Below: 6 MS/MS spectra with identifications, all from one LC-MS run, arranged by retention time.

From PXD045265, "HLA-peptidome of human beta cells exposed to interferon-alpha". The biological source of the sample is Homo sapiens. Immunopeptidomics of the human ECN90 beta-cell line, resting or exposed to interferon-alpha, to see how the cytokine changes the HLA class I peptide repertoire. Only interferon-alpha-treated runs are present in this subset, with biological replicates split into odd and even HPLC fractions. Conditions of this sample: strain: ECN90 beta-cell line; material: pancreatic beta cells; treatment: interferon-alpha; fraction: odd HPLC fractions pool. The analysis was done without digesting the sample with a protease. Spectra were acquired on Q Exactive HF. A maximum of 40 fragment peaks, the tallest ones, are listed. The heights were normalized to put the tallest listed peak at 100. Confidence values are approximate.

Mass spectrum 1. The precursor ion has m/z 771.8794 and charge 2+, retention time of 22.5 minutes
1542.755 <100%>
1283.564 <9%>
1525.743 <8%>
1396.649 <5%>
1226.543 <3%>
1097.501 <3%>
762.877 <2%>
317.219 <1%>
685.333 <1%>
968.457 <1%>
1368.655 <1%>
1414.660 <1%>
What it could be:
1) ATASHRNTEEEGLK (0.90)
PTMs: none; Source protein: Bcl-2-associated transcription factor 1 (BCLAF1, Q9NYF8); Organism: Homo sapiens; Observed mass: 1541.744 Da
Marked peaks:
ion	m/z
y3	317.219
parent-H2O²⁺	762.877
b9	968.457
b10	1097.501
b11	1226.543
b12	1283.564
a13	1368.655
b13	1396.649
parent	1542.755

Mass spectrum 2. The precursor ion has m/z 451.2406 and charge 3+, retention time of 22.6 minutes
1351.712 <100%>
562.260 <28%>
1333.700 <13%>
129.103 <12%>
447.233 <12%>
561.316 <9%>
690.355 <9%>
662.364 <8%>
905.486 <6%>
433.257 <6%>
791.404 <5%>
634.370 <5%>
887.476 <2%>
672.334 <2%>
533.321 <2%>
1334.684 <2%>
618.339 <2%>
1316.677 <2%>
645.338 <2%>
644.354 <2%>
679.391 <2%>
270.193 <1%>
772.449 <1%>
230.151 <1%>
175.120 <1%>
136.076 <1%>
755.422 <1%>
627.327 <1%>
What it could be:
1) RLYQTKDGSQR (0.99)
PTMs: none; Source protein: Zinc finger protein 136 (ZNF136, P52737); Organism: Homo sapiens; Observed mass: 1350.700 Da
Marked peaks:
ion	m/z
immonium Y	136.076
y1	175.120
b2	270.193
b3	433.257
y4	447.233
a4	533.321
b4	561.316
y5	562.260
a5	634.370
b5-H2O	644.354
b5-NH3	645.338
b5	662.364
y6	690.355
b6-H2O	772.449
y7	791.404
b7-H2O	887.476
b7	905.486
parent	1351.712

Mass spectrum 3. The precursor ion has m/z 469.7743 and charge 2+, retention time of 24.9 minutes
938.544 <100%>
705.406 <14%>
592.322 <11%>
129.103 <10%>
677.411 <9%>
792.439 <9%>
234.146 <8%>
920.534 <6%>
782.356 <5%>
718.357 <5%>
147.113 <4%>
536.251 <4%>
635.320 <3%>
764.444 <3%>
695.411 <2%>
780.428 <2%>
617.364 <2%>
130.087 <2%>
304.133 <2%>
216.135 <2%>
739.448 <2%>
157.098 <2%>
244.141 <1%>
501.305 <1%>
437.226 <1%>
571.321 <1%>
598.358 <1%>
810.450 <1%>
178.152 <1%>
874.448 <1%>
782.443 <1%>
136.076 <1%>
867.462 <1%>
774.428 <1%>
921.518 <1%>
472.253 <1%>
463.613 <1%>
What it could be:
1) RSPPPGLSK (0.99)
PTMs: none; Source protein: 3'-5' exoribonuclease HELZ2 (HELZ2, Q9BYK8); Organism: Homo sapiens; Observed mass: 937.534 Da
Marked peaks:
ion	m/z
y1-H2O	129.103
y1-NH3	130.087
y1	147.113
y2-H2O	216.135
y2	234.146
b2	244.141
y5	501.305
b6	592.322
y6	598.358
a7	677.411
y7	695.411
b7	705.406
a8	764.444
b8-H2O	774.428
y8	782.443
b8	792.439
parent	938.544

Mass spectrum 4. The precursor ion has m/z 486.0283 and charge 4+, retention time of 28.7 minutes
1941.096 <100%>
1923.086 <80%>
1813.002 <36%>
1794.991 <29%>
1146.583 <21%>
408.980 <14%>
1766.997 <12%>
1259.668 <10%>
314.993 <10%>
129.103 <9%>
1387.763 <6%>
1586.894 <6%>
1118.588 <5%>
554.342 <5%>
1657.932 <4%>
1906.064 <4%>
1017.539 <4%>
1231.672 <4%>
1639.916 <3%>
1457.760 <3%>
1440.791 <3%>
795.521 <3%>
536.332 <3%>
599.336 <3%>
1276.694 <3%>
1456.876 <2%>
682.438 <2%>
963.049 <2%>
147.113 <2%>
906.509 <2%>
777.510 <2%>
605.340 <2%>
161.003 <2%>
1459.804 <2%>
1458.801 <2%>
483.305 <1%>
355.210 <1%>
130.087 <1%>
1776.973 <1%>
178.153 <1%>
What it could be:
1) RIWRYNQELKAKAHK (0.99)
PTMs: none; Source protein: Mitochondrial pyruvate carrier 2 (MPC2, O95563); Organism: Homo sapiens; Observed mass: 1940.084 Da
Marked peaks:
ion	m/z
y1-H2O	129.103
y1-NH3	130.087
y1	147.113
y3	355.210
y4	483.305
y5	554.342
y6	682.438
y7	795.521
b7	1017.539
a8	1118.588
b8	1146.583
a9	1231.672
b9	1259.668
b10	1387.763
b11-H2O	1440.791
b11	1458.801
b11 M+1	1459.804
b12	1586.894
b13-H2O	1639.916
b13	1657.932
y14-H2O	1766.997
b14-H2O	1776.973
b14	1794.991
parent	1941.096

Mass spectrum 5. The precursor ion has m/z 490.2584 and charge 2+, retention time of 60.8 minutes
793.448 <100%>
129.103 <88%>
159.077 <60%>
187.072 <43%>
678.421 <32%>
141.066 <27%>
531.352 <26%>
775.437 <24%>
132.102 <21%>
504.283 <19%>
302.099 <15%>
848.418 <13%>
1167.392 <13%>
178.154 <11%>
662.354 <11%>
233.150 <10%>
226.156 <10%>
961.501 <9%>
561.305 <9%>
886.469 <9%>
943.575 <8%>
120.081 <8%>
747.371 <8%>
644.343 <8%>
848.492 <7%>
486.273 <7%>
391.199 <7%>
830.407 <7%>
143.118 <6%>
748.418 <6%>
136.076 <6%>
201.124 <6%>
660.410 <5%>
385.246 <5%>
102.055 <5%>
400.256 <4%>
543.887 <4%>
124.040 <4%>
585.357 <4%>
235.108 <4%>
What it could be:
1) GEDFKLGTI (0.99)
PTMs: none; Source protein: Tuberin (TSC2, P49815); Organism: Homo sapiens; Observed mass: 978.502 Da
Marked peaks:
ion	m/z
immonium E	102.055
immonium F	120.081
y1	132.102
a2	159.077
b2	187.072
y2	233.150
b3	302.099
y4-H2O	385.246
internal DFK	391.199
internal KLGT	400.256
internal DFKL	504.283
y5	531.352
y6-H2O	660.410
y6	678.421
b7	747.371
y7-H2O	775.437
y7	793.448
b8-H2O	830.407
b8	848.418

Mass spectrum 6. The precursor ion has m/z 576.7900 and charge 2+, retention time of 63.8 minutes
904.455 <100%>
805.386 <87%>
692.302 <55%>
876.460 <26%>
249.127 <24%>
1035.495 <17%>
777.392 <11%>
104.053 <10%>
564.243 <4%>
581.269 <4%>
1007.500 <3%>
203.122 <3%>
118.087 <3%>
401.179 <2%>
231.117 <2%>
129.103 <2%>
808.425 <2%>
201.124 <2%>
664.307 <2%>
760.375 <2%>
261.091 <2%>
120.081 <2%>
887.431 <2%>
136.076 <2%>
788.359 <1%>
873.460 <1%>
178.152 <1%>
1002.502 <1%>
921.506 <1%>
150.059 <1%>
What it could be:
1) REDYQLVMV (0.99)
PTMs: none; Source protein: E3 ubiquitin-protein ligase RNF213 (RNF213, Q63HN8); Organism: Homo sapiens; Observed mass: 1151.565 Da
Marked peaks:
ion	m/z
immonium M	104.053
y1	118.087
immonium Y	136.076
y2-H2O	231.117
y2	249.127
b3	401.179
b4	564.243
a5	664.307
b5	692.302
a6	777.392
b6-NH3	788.359
b6	805.386
a7	876.460
b7-NH3	887.431
b7	904.455
a8	1007.500
b8	1035.495